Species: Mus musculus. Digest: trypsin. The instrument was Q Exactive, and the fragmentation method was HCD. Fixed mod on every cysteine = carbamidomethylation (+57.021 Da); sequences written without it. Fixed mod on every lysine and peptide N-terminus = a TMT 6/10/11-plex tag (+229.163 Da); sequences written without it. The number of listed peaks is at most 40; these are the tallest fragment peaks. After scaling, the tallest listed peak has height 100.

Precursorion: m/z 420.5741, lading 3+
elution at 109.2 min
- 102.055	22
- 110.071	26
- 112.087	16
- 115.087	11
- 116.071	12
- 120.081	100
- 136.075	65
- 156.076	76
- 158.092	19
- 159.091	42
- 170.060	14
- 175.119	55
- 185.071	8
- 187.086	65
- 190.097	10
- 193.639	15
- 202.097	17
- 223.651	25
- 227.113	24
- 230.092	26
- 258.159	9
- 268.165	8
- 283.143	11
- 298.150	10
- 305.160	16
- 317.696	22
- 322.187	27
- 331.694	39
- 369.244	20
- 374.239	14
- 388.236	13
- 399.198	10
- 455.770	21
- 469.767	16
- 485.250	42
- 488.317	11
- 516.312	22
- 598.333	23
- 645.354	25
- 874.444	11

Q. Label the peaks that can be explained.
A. [(175.119, "y1 +R"), (322.187, "y2 +F"), (485.250, "y3 +Y"), (598.333, "y4 +L"), (874.444, "y6 +FE"), (193.639, "b1^2 +R"), (331.694, "b3^2 +FE"), (388.236, "b4^2 +L"), (469.767, "b5^2 +Y"), (158.092, "y1-17"), (305.160, "y2-17"), (516.312, "b2-17"), (645.354, "b3-17"), (102.055, "E immonium"), (112.087, "R-17 immonium"), (120.081, "F immonium"), (136.075, "Y immonium")]

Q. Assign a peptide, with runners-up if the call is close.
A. RFELYFR
Confidence: 99%

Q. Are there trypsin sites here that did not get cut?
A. It contains 1, located after R1.

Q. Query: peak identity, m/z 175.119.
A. m/z: 175.119 | Ion: y1 | Description: the last residue (R), charge 1+

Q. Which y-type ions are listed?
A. y1, y2, y3, y4 and y6.